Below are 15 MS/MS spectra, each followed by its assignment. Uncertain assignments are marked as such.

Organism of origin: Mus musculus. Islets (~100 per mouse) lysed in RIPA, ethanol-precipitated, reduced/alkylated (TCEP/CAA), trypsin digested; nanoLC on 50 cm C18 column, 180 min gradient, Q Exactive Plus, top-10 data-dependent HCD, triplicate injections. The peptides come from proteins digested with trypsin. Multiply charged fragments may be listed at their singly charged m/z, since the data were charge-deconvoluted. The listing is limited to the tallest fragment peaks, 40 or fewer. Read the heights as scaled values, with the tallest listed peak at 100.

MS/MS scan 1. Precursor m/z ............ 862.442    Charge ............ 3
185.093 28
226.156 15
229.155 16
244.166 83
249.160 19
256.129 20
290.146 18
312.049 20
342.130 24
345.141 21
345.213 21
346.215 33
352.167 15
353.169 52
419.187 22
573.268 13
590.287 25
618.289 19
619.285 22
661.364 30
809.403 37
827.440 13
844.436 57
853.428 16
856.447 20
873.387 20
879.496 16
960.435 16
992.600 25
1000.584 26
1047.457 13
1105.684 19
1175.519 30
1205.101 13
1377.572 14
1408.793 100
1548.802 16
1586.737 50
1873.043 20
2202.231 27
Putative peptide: RRPTPATLVLTSDQSSPEIDEDR isolated at M+2
Confidence: high
Lower-ranked matches: none
Organism: Mus musculus; Stretches of unproven order: R1-V9, S12-D13, P17-D20
Fragment annotation: 1408.793 [b13] | 1175.519 [y10] | 992.600 [b9] | 419.187 [y3] | 873.387 [y7] | 1105.684 [b10] | 290.146 [y2] | 960.435 [y8] | 1377.572 [y12] | 1047.457 [y9] | 1205.101 [b22 2+]

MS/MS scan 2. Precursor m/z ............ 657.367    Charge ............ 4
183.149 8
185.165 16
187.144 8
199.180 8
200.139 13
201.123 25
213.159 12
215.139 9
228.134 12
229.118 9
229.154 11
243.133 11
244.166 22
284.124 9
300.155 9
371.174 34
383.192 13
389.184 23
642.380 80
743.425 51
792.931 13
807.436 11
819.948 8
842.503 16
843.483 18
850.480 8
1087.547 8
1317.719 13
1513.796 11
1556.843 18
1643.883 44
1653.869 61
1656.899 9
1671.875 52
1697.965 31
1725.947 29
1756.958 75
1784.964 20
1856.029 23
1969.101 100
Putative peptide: unidentified

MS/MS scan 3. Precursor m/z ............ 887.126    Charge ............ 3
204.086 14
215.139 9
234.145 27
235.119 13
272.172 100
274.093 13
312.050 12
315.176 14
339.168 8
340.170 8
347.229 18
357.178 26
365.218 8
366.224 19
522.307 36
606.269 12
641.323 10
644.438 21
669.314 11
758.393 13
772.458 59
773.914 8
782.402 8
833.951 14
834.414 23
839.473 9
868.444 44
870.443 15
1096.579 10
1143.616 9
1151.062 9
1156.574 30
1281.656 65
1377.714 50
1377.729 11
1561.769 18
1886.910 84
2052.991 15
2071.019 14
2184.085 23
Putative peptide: GTRPGSVAIQEGQPHQQDPSLQLSK isolated at M+1
Confidence: high
Lower-ranked matches: none
Organism: Mus musculus; Stretches of unproven order: G1-R3, P4-I9, Q10-E11, G12-Q13, P14-H15, Q16-D18, P19-S20, S24-K25
Fragment annotation: 1886.910 [b18] | 1281.656 [b13] | 772.458 [y7] | 1377.714 [y12] | 1156.574 [b22 2+] | 234.145 [y2] | 2184.085 [b21] | 347.229 [y3] | 2052.991 [b20-H2O] | 315.176 [b3] | 2071.019 [b20] | 758.393 [b15 2+] | 235.119 [internal PH] | 1096.579 [b11] | 839.473 [b9]

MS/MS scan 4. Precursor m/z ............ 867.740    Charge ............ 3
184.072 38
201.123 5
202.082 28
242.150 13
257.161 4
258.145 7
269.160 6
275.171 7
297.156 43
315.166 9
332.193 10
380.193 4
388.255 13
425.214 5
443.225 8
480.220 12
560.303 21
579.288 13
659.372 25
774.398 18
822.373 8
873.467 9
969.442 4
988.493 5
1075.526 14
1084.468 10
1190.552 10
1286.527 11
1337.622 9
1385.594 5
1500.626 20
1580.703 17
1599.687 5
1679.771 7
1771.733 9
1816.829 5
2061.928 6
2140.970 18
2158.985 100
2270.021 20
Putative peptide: [+57.0215]-GSLQPGTSHVNEFDSDVDVGDLQK
Confidence: moderate
Lower-ranked matches: none
Fragment annotation: 2158.985 [y20] | 297.156 [b3-H2O] | 184.072 [b2-H2O] | 202.082 [b2] | 659.372 [y6] | 560.303 [y5] | 2270.021 [y21-NH3] | 774.398 [y7] | 2140.970 [y20-H2O] | 1580.703 [y14] | 1075.526 [y10] | 242.150 [internal LQ] | 579.288 [b6-H2O] | 388.255 [y3] | 480.220 [internal HVNE] | 1190.552 [y11] | 315.166 [b3] | 873.467 [y8] | 1337.622 [y12] | 443.225 [b4] | 258.145 [y2-NH3] | 1679.771 [y15] | 275.171 [y2] | 2061.928 [y19] | 988.493 [y9] | 1816.829 [y16] | 425.214 [b4-H2O] | 201.123 [internal SL] | 257.161 [y2-H2O]

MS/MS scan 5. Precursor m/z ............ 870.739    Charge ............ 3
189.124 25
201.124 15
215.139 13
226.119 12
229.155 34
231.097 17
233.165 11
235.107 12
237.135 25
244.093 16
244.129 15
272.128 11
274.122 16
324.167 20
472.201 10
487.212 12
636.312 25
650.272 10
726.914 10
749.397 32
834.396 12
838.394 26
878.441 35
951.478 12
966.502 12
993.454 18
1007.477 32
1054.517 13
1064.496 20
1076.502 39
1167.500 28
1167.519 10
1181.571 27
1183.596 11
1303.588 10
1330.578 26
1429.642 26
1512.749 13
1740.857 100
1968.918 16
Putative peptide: VHSPSGALEEC[+57.0215]YVTEIDQDKYAV
Confidence: very high
Lower-ranked matches: none
Organism: Mus musculus; Cleavage: one end was not made by the enzyme; Stretches of unproven order: V1-H2, P4-A7, T14-E15, D17-Y21, A22-V23
Fragment annotation: 878.441 [b9] | 749.397 [b8] | 1007.477 [b10] | 1181.571 [y10] | 1330.578 [b12] | 838.394 [y7] | 1429.642 [b13] | 237.135 [b2] | 636.312 [b7] | 189.124 [y2] | 324.167 [b3] | 951.478 [y8] | 487.212 [internal DQDK] | 1167.519 [b11] | 472.201 [internal IDQD]

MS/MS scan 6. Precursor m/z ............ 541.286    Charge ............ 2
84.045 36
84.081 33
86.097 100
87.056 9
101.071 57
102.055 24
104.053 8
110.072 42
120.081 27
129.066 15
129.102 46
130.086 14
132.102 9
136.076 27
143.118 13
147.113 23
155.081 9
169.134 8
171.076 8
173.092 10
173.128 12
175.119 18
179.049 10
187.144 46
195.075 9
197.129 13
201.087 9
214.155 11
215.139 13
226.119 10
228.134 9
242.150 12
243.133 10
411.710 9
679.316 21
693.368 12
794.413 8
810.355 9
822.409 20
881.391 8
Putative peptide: VPRPENEQL
Confidence: moderate
Lower-ranked matches: none
Fragment annotation: 86.097 [L/I immonium] | 101.071 [Q immonium] | 84.045 [E-H2O immonium] | 102.055 [E immonium] | 822.409 [b7] | 197.129 [b2] | 242.150 [y2-H2O] | 693.368 [b6] | 243.133 [y2-NH3] | 132.102 [y1] | 87.056 [N immonium] | 411.710 [b7 2+] | 169.134 [a2] | 794.413 [a7]

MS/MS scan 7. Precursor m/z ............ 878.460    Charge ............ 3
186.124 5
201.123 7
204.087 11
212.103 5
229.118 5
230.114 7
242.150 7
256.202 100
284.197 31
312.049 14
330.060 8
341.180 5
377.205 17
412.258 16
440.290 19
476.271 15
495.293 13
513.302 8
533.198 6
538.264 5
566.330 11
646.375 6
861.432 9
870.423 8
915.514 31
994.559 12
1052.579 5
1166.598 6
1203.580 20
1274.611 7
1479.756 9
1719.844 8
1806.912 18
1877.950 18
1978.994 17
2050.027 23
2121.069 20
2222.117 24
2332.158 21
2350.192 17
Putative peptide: [+57.0215]-LLQTAATAAQQGGQANHPTAAVVTEK
Confidence: moderate
Lower-ranked matches: none
Fragment annotation: 256.202 [a2] | 915.514 [y9] | 284.197 [b2] | 2222.117 [y23] | 2050.027 [y21] | 2332.158 [y24-H2O] | 2121.069 [y22] | 1877.950 [y19] | 1806.912 [y18] | 2350.192 [y24] | 377.205 [y3] | 1978.994 [y20] | 412.258 [b3] | 476.271 [y4] | 495.293 [b4-H2O] | 566.330 [b5-H2O] | 1479.756 [y15] | 513.302 [b4] | 201.123 [internal VT] | 242.150 [internal LQ] | 230.114 [internal QT] | 646.375 [y6] | 212.103 [internal QT-H2O] | 1052.579 [y10] | 341.180 [internal PTAA]

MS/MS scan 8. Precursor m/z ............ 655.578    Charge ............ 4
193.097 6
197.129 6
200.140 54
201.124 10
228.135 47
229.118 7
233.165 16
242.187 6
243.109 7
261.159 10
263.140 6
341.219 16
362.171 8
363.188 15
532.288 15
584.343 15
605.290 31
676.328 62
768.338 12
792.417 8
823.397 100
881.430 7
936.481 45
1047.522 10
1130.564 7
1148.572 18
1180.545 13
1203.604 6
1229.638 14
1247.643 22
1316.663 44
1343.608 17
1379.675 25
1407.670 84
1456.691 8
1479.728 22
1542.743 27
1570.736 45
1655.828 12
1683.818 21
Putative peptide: [+57.0215]-AVLKDPNDHTVC[+57.0215]YLLFANQSEK
Confidence: moderate
Lower-ranked matches: none
Fragment annotation: 823.397 [y7] | 1407.670 [b12] | 676.328 [y6] | 200.140 [a2] | 228.135 [b2] | 1570.736 [b13] | 936.481 [y8] | 605.290 [y5] | 1542.743 [a13] | 1379.675 [a12] | 1247.643 [b11] | 1683.818 [b14] | 1148.572 [b10] | 233.165 [internal LF-CO] | 341.219 [b3] | 363.188 [y3] | 584.343 [b5] | 1229.638 [b11-H2O] | 1655.828 [a14] | 261.159 [internal LF] | 1047.522 [b9] | 201.124 [internal TV] | 1130.564 [b10-H2O] | 243.109 [internal NQ] | 242.187 [internal LK]

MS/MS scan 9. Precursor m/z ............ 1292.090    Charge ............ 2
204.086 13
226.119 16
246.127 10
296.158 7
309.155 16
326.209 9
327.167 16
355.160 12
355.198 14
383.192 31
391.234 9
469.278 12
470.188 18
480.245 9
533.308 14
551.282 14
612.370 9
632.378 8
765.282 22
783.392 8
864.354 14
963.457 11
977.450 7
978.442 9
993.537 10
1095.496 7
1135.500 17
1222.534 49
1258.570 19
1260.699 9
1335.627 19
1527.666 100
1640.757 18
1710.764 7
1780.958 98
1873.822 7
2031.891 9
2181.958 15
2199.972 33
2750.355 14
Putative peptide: C[+57.0215]IPEQDSLLPGDYPC[+57.0215]YVTGWGR
Confidence: low
Lower-ranked matches: none
Fragment annotation: 1527.666 [y13] | 383.192 [internal LPGD] | 1258.570 [y10] | 470.188 [internal PEQD] | 1640.757 [y14] | 355.160 [internal PEQ] | 246.127 [a2] | 978.442 [y17 2+] | 1095.496 [y9]

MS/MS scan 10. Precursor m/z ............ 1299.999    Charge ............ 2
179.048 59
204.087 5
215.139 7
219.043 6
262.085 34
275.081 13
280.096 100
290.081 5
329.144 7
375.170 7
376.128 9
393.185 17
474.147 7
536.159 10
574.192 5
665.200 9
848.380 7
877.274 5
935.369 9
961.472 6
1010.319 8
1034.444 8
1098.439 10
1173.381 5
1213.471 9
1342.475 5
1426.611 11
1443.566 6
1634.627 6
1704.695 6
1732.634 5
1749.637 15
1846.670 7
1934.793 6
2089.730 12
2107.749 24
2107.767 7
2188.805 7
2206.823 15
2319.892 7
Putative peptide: TC[+57.0215]NC[+57.0215]ETEDYGEKFDENDVITC[+57.0215]
Confidence: very high
Lower-ranked matches: none
Organism: Mus musculus; Cleavage: one end was not made by the enzyme; Stretches of unproven order: T1-C2, T6-E7, G10-D14, E15-D17
Fragment annotation: 280.096 [y2] | 179.048 [y1] | 262.085 [b2] | 2107.749 [b17] | 2206.823 [b18] | 1749.637 [b14] | 275.081 [internal C[+57.0215]N] | 2089.730 [b17-H2O] | 1426.611 [y12] | 536.159 [b4] | 665.200 [b5] | 376.128 [b3] | 1010.319 [b8] | 2188.805 [b18-H2O] | 474.147 [internal DEND] | 329.144 [internal NDV] | 215.139 [internal IT] | 375.170 [y3-H2O] | 2319.892 [b19] | 1934.793 [y16] | 1704.695 [y14] | 1173.381 [b9] | 290.081 [internal C[+57.0215]E] | 877.274 [b7-H2O]

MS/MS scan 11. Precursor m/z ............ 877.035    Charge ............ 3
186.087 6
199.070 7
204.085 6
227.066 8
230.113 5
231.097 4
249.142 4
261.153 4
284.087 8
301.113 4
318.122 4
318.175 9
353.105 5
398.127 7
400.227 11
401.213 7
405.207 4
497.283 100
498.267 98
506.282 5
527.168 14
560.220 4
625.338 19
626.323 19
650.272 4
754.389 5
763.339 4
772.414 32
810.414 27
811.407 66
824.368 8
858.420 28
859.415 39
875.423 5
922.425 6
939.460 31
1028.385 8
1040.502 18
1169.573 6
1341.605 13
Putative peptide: EDGNEEDKENQGDETQGQQ[+0.9840]PPQR
Confidence: low
Lower-ranked matches: EDGNEEDKENQGDETQGQ[+0.9840]QPPQR, very low; EDGNEEDKENQGDETQGQQPPQ[+0.9840]R, very low
Positional isomers that this scan does not fully resolve.
Organism: Mus musculus
Fragment annotation for the first candidate: 497.283 [y4] | 811.407 [y7] | 939.460 [y8] | 626.323 [y5] | 1040.502 [y9] | 527.168 [b5-H2O] | 1341.605 [y12] | 400.227 [y3] | 227.066 [b2-H2O] | 1028.385 [b9-H2O] | 284.087 [b3-H2O] | 398.127 [b4-H2O] | 922.425 [y8-NH3] | 1169.573 [y10] | 186.087 [internal QG] | 230.113 [internal TQ] | 754.389 [y6] | 231.097 [internal ET] | 249.142 [y4 2+] | 301.113 [internal GNE]

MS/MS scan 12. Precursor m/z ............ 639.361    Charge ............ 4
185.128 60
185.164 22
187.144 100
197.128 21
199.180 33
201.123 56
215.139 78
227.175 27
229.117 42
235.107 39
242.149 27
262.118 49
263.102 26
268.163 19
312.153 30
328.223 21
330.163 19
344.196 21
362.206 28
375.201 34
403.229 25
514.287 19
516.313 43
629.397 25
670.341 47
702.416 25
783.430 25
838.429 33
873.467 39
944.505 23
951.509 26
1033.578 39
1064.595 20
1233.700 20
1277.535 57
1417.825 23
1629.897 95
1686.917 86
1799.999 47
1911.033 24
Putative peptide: ALLDTLQLGPDALTVHLIH[+57.0215]EVTK
Confidence: very low
Lower-ranked matches: ALLDTLQLGPDALTVHLIHE[+57.0215]VTK, very low
Positional isomers that this scan does not fully resolve.
Fragment annotation for the first candidate: 1629.897 [y14] | 1686.917 [y15] | 185.128 [b2] | 1799.999 [y16] | 1033.578 [y8] | 312.153 [internal LDT-H2O] | 783.430 [y6] | 1911.033 [y17-NH3] | 1417.825 [y12] | 1233.700 [y10] | 268.163 [internal LGP] | 330.163 [internal LDT] | 514.287 [b5]

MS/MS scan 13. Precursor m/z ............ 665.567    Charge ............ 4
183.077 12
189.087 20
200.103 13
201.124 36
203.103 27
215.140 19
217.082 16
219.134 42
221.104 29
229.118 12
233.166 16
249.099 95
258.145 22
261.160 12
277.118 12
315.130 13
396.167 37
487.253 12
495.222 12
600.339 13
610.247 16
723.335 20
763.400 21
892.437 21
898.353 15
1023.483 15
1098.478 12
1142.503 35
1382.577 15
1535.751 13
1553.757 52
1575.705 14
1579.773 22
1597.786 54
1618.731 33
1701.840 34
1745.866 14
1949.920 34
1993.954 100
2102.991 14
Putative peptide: AQDIEAGDGTTSVVIIAGSLLDSC[+57.0215]TK with a calcium ion in place of two protons (+37.947 Da); the site is not settled
Confidence: low
Lower-ranked matches: none
Fragment annotation: 723.335 [y6] | 610.247 [y5] | 1382.577 [b14] | 2102.991 [y21] | 200.103 [b2] | 315.130 [b3] | 495.222 [y4] | 183.077 [b2-NH3]

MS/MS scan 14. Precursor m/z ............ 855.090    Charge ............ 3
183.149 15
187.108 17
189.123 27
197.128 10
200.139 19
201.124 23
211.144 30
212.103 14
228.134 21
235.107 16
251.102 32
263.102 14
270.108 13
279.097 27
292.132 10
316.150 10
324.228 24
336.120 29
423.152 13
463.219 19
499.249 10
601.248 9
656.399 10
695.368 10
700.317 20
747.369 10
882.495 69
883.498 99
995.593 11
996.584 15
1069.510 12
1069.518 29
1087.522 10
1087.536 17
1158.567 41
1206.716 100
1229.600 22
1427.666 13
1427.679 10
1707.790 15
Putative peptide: TGPAATTLSDTAAAESLVDSSEVTVIG
Confidence: low
Lower-ranked matches: none
Fragment annotation: 1158.567 [b13] | 1069.518 [b12-H2O] | 189.123 [y2] | 1229.600 [b14] | 228.134 [a3] | 1427.666 [b16-H2O] | 695.368 [b8-H2O] | 1087.522 [b12] | 499.249 [b6]

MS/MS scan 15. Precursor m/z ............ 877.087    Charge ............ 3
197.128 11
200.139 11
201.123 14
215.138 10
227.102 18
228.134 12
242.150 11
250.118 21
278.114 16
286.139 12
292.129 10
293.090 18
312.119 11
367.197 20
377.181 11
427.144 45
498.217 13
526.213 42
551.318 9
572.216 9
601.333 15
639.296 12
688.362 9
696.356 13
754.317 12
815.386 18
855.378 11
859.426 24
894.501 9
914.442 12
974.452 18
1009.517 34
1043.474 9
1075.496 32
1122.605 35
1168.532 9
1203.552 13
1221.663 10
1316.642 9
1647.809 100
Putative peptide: NYVC[+57.0215]YVTGWGLLQTN[+0.9840]GNSPDTLR
Confidence: high
Lower-ranked matches: none
Organism: Mus musculus; Stretches of unproven order: N1-Y2, C4-L11, G16-N17, P19-R23
Fragment annotation: 1075.496 [y10] | 859.426 [y8] | 250.118 [a2] | 974.452 [y9] | 278.114 [b2] | 601.333 [y5] | 1203.552 [y11] | 377.181 [b3] | 688.362 [y6] | 1316.642 [y12]